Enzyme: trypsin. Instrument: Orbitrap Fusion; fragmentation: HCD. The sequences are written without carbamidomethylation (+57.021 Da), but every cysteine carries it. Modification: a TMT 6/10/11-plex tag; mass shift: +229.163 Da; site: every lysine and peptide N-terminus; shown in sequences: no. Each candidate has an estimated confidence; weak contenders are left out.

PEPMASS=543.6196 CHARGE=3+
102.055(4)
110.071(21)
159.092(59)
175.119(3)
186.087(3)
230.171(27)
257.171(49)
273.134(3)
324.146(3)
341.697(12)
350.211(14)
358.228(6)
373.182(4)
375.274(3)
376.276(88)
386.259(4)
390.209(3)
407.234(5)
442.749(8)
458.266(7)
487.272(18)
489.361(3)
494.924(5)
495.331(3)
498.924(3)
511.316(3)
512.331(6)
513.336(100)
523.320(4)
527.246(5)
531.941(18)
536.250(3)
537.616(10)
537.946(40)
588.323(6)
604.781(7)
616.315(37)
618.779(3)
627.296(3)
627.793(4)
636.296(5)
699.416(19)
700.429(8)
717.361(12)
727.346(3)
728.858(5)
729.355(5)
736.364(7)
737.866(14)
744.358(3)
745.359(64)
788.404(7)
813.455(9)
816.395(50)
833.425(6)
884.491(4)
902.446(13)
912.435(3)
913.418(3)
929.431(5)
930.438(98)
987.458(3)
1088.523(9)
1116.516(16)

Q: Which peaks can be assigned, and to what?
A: 376.28: y1 +K, 513.34: y2 +H, 257.17: y2++, 699.42: y3 +W, 350.21: y3++, 813.46: y4 +N, 407.23: y4++, 884.49: y5 +A, 442.75: y5++, 358.23: b2 +GA, 487.27: b3 +E, 616.32: b4 +E, 745.36: b5 +E, 816.40: b6 +A, 930.44: b7 +N, 1116.52: b8 +W, 627.30: b9++ +H, 341.70: y3-NH3++, 727.35: b5-H2O, 912.44: b7-H2O, 913.42: b7-NH3, 618.78: b9-NH3++, 588.32: a4, 717.36: a5, 788.40: a6, 902.45: a7, 1088.52: a8, 537.62: prec-H2O+++, 537.95: prec-NH3+++, 186.09: internal AN, 324.15: internal WH, 102.06: Imm-E, 110.07: Imm-H, 159.09: Imm-W, 230.17: intact tag, 627.79: b9++ isotope

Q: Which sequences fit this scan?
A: GAEEEANWHK - 99%